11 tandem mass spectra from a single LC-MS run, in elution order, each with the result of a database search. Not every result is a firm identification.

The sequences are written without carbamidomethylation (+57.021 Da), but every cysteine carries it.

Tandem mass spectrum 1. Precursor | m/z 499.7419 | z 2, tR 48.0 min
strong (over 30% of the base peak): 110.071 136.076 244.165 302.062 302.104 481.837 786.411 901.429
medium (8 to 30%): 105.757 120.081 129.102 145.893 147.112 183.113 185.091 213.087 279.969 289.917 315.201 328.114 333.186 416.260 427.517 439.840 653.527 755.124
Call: PDDGLADAPK (prob. 0.99)
Interpreted peaks: 129.102 y1-H2O | 147.112 y1 | 185.091 a2 | 213.087 b2 | 244.165 y2 | 315.201 y3 | 328.114 b3 | 786.411 y8 | 901.429 y9

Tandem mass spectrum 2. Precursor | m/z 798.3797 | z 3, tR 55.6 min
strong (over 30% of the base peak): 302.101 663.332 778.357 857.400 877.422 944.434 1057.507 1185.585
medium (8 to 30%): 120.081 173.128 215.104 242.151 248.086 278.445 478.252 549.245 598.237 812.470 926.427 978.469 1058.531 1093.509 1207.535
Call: EEVRDDISLQNDTVDANETTK selected as M+1 (prob. 0.99)
Interpreted peaks: 215.104 int. VD | 242.151 int. LQ | 478.252 y4 | 663.332 y6 | 778.357 y7 | 857.400 b7 | 877.422 y8 | 926.427 b8-H2O | 944.434 b8 | 978.469 y9 | 1057.507 b9 | 1058.531 y19-H2O++ | 1093.509 y10 | 1185.585 b10 | 1207.535 y11

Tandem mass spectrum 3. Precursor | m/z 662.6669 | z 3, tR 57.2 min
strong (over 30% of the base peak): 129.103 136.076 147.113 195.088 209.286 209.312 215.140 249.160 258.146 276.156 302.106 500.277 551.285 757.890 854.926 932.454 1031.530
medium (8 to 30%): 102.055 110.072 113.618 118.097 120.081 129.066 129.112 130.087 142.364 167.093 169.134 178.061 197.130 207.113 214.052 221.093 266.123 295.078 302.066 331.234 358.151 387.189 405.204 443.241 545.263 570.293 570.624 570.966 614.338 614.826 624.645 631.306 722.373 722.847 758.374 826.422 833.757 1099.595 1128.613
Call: IYGHATDVEIRPLDEEK selected as M+1 (prob. 0.90)
Interpreted peaks: 102.055 Imm-E | 110.072 Imm-H | 129.103 y1-H2O | 130.087 y1-NH3 | 136.076 Imm-Y | 147.113 y1 | 249.160 a2 | 258.146 y2-H2O | 266.123 int. GHA | 276.156 y2 | 358.151 int. YGH | 387.189 y3-H2O | 405.204 y3 | 500.277 y8++ | 551.285 y14+++ | 570.293 y15+++ | 570.624 y15+++ isotope | 614.338 y10++ | 624.645 y16+++ | 722.373 y12++ | 757.890 y13++ | 826.422 y14++ | 854.926 y15++

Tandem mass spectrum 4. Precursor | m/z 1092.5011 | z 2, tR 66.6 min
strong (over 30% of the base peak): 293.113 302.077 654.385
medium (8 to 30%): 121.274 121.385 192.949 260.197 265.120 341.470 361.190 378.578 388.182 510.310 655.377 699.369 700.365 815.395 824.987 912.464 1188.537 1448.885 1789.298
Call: EYLSSTGSGIM[Oxidation]EEEPPEALK selected as M+1 (prob. 0.90)
Interpreted peaks: 260.197 y2 | 265.120 a2 | 293.113 b2 | 388.182 b3-H2O | 654.385 y6 | 912.464 y8 | 1188.537 y10

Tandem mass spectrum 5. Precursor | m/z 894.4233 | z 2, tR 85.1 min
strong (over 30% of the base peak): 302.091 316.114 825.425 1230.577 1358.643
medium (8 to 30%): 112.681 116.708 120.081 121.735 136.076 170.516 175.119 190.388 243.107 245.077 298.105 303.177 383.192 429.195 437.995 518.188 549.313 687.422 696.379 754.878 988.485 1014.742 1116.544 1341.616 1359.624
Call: EDAIQNQYEFFVQR selected as M+1 (prob. 0.99)
Interpreted peaks: 120.081 Imm-F | 136.076 Imm-Y | 175.119 y1 | 243.107 int. QN | 245.077 b2 | 298.105 b3-H2O | 303.177 y2 | 316.114 b3 | 429.195 b4 | 549.313 y4 | 696.379 y5 | 825.425 y6 | 988.485 y7 | 1116.544 y8 | 1230.577 y9 | 1341.616 y10-NH3 | 1358.643 y10

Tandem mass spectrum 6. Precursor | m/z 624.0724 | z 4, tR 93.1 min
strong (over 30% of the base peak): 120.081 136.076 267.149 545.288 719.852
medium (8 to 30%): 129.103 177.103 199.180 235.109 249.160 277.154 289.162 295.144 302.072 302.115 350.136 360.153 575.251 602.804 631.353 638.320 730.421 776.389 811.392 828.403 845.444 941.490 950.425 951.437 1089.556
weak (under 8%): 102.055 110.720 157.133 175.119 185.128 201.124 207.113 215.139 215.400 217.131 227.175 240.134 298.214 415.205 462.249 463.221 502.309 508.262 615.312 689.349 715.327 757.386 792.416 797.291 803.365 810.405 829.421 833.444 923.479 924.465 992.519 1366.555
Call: QKEEELALLYADPFDVEAQRK selected as M+1 (prob. 0.99)
Interpreted peaks: 102.055 Imm-E | 120.081 b2-H2O++ | 129.103 y1-H2O | 136.076 Imm-Y | 157.133 int. LA-CO | 185.128 int. LA | 199.180 int. LL-CO | 207.113 int. YA-CO | 227.175 int. LL | 235.109 int. YA | 240.134 b2-NH3 | 249.160 int. LY-CO | 277.154 int. LY | 298.214 int. LAL | 350.136 int. YAD | 360.153 int. DPF | 462.249 b8-H2O++ | 463.221 int. LYAD | 502.309 y4 | 545.288 y9++ | 602.804 y10++ | 631.353 y5 | 638.320 y11++ | 719.852 y12++ | 730.421 y6 | 757.386 b6 | 776.389 y13++ | 810.405 b7-H2O | 811.392 b7-NH3 | 828.403 b7 | 845.444 y7 | 923.479 b8-H2O | 924.465 b8-NH3 | 941.490 b8 | 992.519 y8 | 1089.556 y9

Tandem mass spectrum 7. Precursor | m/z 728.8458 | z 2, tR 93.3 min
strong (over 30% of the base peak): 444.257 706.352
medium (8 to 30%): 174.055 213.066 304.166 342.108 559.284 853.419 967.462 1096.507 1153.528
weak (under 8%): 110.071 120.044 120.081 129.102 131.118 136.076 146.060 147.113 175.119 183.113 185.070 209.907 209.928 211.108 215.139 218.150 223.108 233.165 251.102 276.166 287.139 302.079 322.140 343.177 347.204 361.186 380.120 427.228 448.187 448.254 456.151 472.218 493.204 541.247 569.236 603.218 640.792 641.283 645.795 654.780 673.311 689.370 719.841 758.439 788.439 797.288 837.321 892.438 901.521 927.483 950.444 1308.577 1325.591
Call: LW[Trp->Kynurenin]GENFFDPATR (prob. 0.90)
Interpreted peaks: 120.081 Imm-F | 175.119 y1 | 276.166 y2 | 304.166 b2 | 343.177 b3-H2O | 347.204 y3 | 361.186 b3 | 427.228 y4-NH3 | 444.257 y4 | 472.218 b4-H2O | 559.284 y5 | 706.352 y6 | 719.841 p-H2O++ | 853.419 y7 | 950.444 y8-NH3 | 967.462 y8 | 1096.507 y9 | 1153.528 y10 | 1325.591 y11-H2O

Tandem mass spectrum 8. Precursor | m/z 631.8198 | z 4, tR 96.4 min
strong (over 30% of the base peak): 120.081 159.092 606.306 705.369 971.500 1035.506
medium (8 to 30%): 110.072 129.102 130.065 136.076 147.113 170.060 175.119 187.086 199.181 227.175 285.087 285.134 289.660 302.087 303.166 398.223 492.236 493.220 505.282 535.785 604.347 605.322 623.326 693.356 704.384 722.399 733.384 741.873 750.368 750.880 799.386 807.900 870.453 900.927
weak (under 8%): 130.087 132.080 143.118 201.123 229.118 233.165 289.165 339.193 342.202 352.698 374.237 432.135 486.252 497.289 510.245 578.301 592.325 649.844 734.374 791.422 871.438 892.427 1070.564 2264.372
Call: QPHFIVWDNSDLVTHEVMGGLK selected as M+2 (prob. 0.99)
Interpreted peaks: 110.072 Imm-H | 120.081 Imm-F | 129.102 y1-H2O | 130.087 y1-NH3 | 147.113 y1 | 159.092 Imm-W | 201.123 int. VT | 229.118 int. DL | 285.134 int. HF | 303.166 b5-H2O++ | 352.698 b6-H2O++ | 374.237 y4 | 432.135 int. DNSD | 486.252 y9++ | 492.236 b4-H2O | 493.220 b4-NH3 | 497.289 int. HFIV | 505.282 y5 | 510.245 b4 | 535.785 y10++ | 592.325 y11++ | 604.347 y6 | 605.322 b5-H2O | 606.306 b5-NH3 | 623.326 b5 | 649.844 y12++ | 693.356 y13++ | 704.384 b6-H2O | 705.369 b6-NH3 | 722.399 b6 | 733.384 y7 | 741.873 y14-NH3++ | 750.368 y14++ | 799.386 y15-NH3++ | 807.900 y15++ | 870.453 y8 | 892.427 y16-NH3++ | 900.927 y16++ | 971.500 y9 | 1070.564 y10

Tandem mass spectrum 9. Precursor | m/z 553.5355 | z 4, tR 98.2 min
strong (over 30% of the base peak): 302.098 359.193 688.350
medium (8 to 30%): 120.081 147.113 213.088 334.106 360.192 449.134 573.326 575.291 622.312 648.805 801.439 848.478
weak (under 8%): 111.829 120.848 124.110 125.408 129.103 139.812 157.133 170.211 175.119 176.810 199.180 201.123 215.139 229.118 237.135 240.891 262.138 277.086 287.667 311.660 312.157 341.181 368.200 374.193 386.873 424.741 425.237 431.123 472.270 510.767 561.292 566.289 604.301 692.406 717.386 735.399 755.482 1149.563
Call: VHHFTLLDGEM[Oxidation]IIDTLPDK selected as M+1 (prob. 0.99)
Interpreted peaks: 120.081 Imm-F | 129.103 y1-H2O | 147.113 y1 | 201.123 int. LD-CO | 213.088 int. PD | 215.139 int. TL | 229.118 int. LD | 237.135 b2 | 262.138 y2 | 277.086 int. EM[Oxidation] | 302.098 int. DGE | 311.660 b5++ | 334.106 int. GEM[Oxidation] | 341.181 y3-H2O | 359.193 y3 | 368.200 b6++ | 374.193 b3 | 424.741 b7++ | 449.134 int. DGEM[Oxidation] | 472.270 y4 | 510.767 b9++ | 566.289 b10-H2O++ | 573.326 y5 | 575.291 b10++ | 604.301 b5-H2O | 622.312 b5 | 648.805 b11++ | 688.350 y6 | 717.386 b6-H2O | 735.399 b6 | 801.439 y7 | 848.478 b7 | 1149.563 b10

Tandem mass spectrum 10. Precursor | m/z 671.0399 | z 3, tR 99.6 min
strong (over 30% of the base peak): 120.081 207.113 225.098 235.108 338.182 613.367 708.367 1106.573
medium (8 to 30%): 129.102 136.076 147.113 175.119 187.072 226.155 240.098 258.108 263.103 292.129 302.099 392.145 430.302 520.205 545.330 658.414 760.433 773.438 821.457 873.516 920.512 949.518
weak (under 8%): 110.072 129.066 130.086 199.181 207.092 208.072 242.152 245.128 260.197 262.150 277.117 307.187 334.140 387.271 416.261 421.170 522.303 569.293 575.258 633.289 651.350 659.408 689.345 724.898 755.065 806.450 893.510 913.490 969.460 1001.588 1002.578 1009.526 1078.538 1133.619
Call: SHIPKPFAMQLFPELVR selected as M+1 (prob. 0.99)
Interpreted peaks: 110.072 Imm-H | 120.081 Imm-F | 175.119 y1 | 207.092 b2-H2O | 225.098 b2 | 307.187 y5++ | 338.182 b3 | 387.271 y3 | 569.293 b10++ | 613.367 y5 | 760.433 y6 | 873.516 y7 | 893.510 y15++ | 1001.588 y8 | 1009.526 b9

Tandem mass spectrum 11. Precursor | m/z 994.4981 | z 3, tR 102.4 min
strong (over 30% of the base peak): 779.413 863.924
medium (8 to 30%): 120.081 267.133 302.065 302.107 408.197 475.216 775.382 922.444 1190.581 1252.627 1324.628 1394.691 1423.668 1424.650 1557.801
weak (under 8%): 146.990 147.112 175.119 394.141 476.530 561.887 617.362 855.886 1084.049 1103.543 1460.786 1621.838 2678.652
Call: FSEGKQEFELEVPPGSALLFPSEESVK selected as M+1 (prob. 0.60)
Interpreted peaks: 120.081 Imm-F | 147.112 y1 | 775.382 y7 | 779.413 y15++ | 922.444 y8 | 1103.543 b20++ | 1324.628 b11 | 1423.668 b12 | 1460.786 y14 | 1557.801 y15

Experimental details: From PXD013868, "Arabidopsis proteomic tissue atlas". The material is from Arabidopsis thaliana. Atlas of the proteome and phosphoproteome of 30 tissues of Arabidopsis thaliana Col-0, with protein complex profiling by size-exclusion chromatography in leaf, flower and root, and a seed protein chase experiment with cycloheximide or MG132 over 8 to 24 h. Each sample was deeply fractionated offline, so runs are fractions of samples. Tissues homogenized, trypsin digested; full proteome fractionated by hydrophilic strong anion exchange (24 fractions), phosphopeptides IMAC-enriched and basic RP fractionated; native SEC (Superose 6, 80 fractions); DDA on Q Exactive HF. Conditions of this sample: strain: Columbia-0; genotype: wild type. Digestion was done with trypsin. The instrument in this experiment was Q Exactive HF; ions were fragmented by HCD.